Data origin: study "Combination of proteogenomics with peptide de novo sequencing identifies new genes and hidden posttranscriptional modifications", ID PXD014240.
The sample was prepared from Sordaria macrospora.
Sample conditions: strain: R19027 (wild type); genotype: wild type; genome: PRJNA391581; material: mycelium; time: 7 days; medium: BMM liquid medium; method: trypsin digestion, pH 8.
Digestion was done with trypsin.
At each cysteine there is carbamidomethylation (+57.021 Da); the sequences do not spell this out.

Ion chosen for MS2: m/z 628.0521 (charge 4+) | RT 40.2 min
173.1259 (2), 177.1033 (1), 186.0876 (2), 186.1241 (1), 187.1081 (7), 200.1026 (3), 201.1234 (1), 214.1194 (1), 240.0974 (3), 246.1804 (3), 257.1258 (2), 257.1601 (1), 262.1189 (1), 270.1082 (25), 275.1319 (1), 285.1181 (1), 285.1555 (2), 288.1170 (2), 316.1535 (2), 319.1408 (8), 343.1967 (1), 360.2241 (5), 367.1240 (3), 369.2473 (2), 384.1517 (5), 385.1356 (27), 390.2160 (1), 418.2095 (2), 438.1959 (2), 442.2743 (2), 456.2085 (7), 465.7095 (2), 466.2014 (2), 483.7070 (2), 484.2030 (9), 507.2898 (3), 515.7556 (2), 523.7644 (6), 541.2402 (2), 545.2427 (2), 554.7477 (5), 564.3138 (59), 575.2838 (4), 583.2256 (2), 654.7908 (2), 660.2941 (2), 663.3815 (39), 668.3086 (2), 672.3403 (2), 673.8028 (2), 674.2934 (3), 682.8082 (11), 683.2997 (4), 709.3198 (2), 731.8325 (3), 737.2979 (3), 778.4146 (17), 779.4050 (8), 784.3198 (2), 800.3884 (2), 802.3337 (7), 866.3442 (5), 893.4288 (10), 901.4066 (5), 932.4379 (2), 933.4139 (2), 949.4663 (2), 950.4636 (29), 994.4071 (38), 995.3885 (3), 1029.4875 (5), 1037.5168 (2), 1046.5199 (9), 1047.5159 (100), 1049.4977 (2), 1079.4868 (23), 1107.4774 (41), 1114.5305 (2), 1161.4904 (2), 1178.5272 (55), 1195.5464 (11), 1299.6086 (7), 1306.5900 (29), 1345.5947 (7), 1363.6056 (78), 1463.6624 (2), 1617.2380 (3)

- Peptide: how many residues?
  The peptide is 23 residues long.

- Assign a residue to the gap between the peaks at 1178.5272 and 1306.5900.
  The distance between the peaks is 128.0628, which fits the residue mass of glutamine (Q), 128.0586.

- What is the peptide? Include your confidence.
  * SVEM(ox)HHEQLAQGVPGDN(deam)VGFNVK 0.95

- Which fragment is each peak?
  y2 = 246.1804, y3 = 360.2241, y4 = 507.2898, y5 = 564.3138, y6 = 663.3815, y7 = 778.4146, y8 = 893.4288, y9 = 950.4636, y10 = 1047.5159, b2 = 187.1081, b3 = 316.1535, b6 = 737.2979, b7 = 866.3442, b8 = 994.4071, b9 = 1107.4774, b10 = 1178.5272, b11 = 1306.5900, b12 = 1363.6056, b13^2+ = 731.8325, b19^3+ = 668.3086, y3-17 = 343.1967, y9-18 = 932.4379, y9-17 = 933.4139, y10-18 = 1029.4875, y10-17^2+ = 515.7556, b9-18^2+ = 545.2427, b10-64 = 1114.5305, b10-17 = 1161.4904, b12-64 = 1299.6086, b12-18 = 1345.5947, b12-17^2+ = 673.8028, a9 = 1079.4868, QG internal = 186.0876, NV-28 internal = 186.1241, AQ internal = 200.1026, NV internal = 214.1194, AQG internal = 257.1258, FN internal = 262.1189, PGD internal = 270.1082, QGV internal = 285.1555, GFN internal = 319.1408, PGDN(deam) internal = 385.1356, VGFN internal = 418.2095, PGDN(deam)V internal = 484.2030

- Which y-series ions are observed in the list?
  y2, y3, y4, y5, y6, y7, y8, y9 and y10.

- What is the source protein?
  Elongation factor 1-alpha (TEF, Q09069), residues 290 to 312.